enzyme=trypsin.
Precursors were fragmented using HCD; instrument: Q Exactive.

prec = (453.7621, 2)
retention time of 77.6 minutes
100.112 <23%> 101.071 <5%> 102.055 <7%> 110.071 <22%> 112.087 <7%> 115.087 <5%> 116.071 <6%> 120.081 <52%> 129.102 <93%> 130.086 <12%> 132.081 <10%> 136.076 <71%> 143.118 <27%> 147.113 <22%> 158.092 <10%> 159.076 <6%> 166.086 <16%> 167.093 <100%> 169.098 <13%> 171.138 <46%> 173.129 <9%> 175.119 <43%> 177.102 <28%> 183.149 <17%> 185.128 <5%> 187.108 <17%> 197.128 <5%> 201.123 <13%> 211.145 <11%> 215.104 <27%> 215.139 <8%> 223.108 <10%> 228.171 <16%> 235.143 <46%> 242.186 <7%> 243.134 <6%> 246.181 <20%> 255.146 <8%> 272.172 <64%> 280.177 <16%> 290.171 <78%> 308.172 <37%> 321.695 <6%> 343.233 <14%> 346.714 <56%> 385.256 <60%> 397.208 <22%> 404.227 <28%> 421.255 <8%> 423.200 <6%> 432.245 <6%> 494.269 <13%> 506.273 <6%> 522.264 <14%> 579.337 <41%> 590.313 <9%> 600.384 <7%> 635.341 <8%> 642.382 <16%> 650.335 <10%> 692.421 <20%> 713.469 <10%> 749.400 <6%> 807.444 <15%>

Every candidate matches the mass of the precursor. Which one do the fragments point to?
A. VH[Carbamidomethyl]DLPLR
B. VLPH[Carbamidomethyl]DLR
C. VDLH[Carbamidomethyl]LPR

Option C. Matched b and y fragment ions: 5 for A, 3 for B and 11 for C.

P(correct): 90%
Matched peaks:
- Imm-H, 110.071
- Imm-R-NH3, 112.087
- y1-NH3, 158.092
- y1, 175.119
- a2, 187.108
- b2, 215.104
- y2-NH3, 255.146
- y2, 272.172
- y4 2+, 290.171
- y5 2+, 346.714
- y3, 385.256
- y6 2+, 404.227
- int LH[Carbamidomethyl]L, 421.255
- int DLH[Carbamidomethyl], 423.200
- a4, 494.269
- b4, 522.264
- y4, 579.337
- y5, 692.421
- y6, 807.444